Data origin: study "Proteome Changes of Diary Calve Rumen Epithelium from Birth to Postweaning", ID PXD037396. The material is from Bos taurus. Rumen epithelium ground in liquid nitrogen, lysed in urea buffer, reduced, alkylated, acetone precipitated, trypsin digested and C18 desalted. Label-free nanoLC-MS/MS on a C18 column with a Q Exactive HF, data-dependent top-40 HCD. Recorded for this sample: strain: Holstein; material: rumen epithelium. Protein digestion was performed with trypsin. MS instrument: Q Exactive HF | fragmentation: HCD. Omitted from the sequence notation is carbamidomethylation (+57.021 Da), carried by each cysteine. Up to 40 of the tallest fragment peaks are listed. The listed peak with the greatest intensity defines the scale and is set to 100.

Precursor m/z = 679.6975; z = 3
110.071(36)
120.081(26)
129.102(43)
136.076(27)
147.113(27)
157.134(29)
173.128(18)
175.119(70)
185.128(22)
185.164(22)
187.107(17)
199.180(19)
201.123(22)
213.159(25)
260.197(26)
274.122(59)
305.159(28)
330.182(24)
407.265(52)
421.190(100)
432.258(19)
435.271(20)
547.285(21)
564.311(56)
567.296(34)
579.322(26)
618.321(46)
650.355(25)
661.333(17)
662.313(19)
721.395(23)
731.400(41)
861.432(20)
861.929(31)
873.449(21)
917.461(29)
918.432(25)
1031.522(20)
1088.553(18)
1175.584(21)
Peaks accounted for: 175.119 -> y1, 618.321 -> y6, 731.400 -> y7, 136.076 -> immonium Y, 1175.584 -> b10-H2O, 547.285 -> y5, 432.258 -> y4, 1088.553 -> y10
Putative peptide: KYSVLTEKDEILADVASR, probability 0.90
Monoisotopic mass: 2036.0790 Da | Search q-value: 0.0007 | Protein's organism: Bos taurus | Residues whose order the peaks leave open: K1-K8, D9-I11, V15-S17